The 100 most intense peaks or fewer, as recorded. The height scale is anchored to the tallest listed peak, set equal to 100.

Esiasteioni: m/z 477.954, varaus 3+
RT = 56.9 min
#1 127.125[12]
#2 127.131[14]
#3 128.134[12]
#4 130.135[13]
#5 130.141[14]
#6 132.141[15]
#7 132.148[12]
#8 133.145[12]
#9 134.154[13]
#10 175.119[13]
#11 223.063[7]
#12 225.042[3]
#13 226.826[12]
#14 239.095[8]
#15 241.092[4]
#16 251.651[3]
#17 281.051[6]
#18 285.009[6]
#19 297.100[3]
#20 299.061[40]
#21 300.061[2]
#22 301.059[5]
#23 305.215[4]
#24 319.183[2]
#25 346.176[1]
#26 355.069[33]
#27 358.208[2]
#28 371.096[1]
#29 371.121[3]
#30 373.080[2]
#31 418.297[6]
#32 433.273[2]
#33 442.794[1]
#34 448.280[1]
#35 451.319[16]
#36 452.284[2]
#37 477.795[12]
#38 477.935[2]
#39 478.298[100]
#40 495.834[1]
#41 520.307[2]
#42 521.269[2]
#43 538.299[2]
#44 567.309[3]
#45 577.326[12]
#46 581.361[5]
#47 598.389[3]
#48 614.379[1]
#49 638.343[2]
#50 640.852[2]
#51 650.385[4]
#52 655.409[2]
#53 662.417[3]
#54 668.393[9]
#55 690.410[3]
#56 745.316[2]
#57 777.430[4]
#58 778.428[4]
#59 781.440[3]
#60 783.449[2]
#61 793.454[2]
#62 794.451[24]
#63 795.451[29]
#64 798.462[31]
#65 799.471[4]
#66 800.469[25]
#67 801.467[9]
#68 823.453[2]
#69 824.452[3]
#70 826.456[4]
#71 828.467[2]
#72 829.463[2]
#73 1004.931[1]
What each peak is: y1 = 451.319, y2 = 598.389, y3 = 655.409, b1 = 433.273, b2 = 520.307, b3 = 577.326, b4 = 690.410, y2-NH3 = 581.361, a4 = 662.417, tag ion = 305.215, reporter ion = 127.125, reporter ion = 127.131, reporter ion = 128.134, reporter ion = 130.135, reporter ion = 130.141, reporter ion = 132.141, reporter ion = 132.148, reporter ion = 133.145, reporter ion = 134.154
Sequence: [TMTpro]-QSGLSGFK[TMTpro]
Probability: 90%
Modified residues: a TMTpro tag on the N-terminus and a TMTpro tag on K8
Bonds covered: 7 of 7
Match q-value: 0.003
Species: Bdellovibrio bacteriovorus
Measured neutral mass: 1430.840 Da
Residues the ladder does not order: none

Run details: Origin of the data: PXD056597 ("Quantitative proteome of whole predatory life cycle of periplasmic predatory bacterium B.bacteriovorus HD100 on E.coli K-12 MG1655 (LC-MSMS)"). Organism: Bdellovibrio bacteriovorus HD100. The peptides result from digestion with trypsin. Instrument: Orbitrap Fusion Lumos.